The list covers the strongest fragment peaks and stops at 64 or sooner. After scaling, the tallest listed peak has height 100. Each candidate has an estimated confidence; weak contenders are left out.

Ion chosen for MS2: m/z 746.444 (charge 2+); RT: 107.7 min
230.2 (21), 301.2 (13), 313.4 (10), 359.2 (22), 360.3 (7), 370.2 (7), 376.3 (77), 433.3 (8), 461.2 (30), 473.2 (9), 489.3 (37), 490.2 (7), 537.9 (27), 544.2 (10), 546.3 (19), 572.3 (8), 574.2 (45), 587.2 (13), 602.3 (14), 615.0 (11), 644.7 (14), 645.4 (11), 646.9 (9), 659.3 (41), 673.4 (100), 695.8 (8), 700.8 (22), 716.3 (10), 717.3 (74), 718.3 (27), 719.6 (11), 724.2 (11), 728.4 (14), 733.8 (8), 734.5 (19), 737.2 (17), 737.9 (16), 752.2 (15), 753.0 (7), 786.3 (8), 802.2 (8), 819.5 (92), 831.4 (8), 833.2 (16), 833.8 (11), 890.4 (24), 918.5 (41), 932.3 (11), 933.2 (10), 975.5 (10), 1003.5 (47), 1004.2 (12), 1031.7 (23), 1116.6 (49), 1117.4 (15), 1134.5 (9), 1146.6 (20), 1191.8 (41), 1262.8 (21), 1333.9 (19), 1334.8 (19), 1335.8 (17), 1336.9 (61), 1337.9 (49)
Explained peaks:
- y1+ +K[TMT6plex], 376.3
- y2+ +I, 489.3
- y3+ +L, 602.3
- y4+ +G, 659.3
- y5+ +C[Carbamidomethyl], 819.5
- y6+ +V, 918.5
- y7+ +L, 1031.7
- y8+ +C[Carbamidomethyl], 1191.8
- b1+ +[TMT6plex]-A, 301.2
- b2+ +C[Carbamidomethyl], 461.2
- b3+ +L, 574.2
- b4+ +V, 673.4
- b6+ +C[Carbamidomethyl]G, 890.4
- b7+ +L, 1003.5
- b8+ +I, 1116.6
- y1-NH3+, 359.2
- a2+, 433.3
- a3+, 546.3
- a4+, 645.4
- a7+, 975.5
- y1-NH3+ isotope, 360.3
- y2+ isotope, 490.2
- b8+ isotope, 1117.4
Peptide call: [TMT6plex]-AC[Carbamidomethyl]LVC[Carbamidomethyl]GLIK[TMT6plex], 99%
Mods: a TMT 6/10/11-plex tag on the N-terminus, carbamidomethylation on C2, carbamidomethylation on C5 and a TMT 6/10/11-plex tag on K9
Matched intensity: 53%
Backbone bonds with an ion: 8 of 8
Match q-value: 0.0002
From protein: Spt4/RpoE2 zinc finger domain-containing protein (PAPYR_6167, A0ABQ8UG09)
Species: Paratrimastix pyriformis
Measured neutral mass: 1490.873 Da
Order taken from the database: none

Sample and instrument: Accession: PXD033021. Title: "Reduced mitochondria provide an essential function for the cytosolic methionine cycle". This one is from Paratrimastix pyriformis. Sample conditions: material: cells; tmt channels: differential centrifugation subcellular fractions (LOPIT). Digestion of the proteins employed trypsin. Note that the data were acquired on Orbitrap Fusion with CID fragmentation. MS2 resolution: low (0.5 m/z tolerance).